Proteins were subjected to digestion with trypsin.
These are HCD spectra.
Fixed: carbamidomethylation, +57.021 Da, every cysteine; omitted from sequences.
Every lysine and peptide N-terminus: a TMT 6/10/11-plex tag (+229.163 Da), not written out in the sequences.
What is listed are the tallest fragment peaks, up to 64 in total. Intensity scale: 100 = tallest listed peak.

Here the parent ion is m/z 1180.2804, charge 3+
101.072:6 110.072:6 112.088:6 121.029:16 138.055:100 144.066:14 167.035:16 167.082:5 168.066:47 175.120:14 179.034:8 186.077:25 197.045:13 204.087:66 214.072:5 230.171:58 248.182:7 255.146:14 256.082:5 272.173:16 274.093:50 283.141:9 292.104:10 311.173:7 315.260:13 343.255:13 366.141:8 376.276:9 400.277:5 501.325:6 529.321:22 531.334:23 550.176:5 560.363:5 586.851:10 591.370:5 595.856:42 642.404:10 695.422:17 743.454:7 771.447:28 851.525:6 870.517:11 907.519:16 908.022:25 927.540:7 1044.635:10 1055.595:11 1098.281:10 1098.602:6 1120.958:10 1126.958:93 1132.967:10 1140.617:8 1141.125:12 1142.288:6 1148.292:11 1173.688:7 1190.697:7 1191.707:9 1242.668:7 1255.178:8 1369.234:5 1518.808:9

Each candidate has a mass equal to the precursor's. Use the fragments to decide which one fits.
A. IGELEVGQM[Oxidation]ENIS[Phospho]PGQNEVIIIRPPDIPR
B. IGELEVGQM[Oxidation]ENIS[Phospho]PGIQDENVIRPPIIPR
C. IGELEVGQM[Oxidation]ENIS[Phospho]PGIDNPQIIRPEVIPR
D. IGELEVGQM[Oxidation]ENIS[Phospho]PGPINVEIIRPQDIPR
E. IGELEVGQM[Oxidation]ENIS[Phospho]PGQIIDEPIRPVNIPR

Candidate E, IGELEVGQM[Oxidation]ENIS[Phospho]PGQIIDEPIRPVNIPR. The matched b and y ions number 11 for A, 11 for B, 11 for C, 11 for D and 16 for E.

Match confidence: near certain
Annotation: 175.120 is y1, 272.173 is y2, 695.422 is y6, 851.525 is y7, 531.334 is y9²⁺, 1190.697 is y10, 595.856 is y10²⁺, 907.519 is y16²⁺, 343.255 is b1, 400.277 is b2, 529.321 is b3, 642.404 is b4, 771.447 is b5, 870.517 is b6, 927.540 is b7, 1055.595 is b8, 255.146 is y2-NH3, 1044.635 is y9-NH3, 1173.688 is y10-NH3, 586.851 is y10-H2O²⁺, 315.260 is a1, 501.325 is a3, 743.454 is a5, 283.141 is internal PGQ, 311.173 is internal PVN, 101.072 is imm(Q), 112.088 is imm(R-NH3), 230.171 is intact tag, 908.022 is y16²⁺ 13C, 1191.707 is y10 13C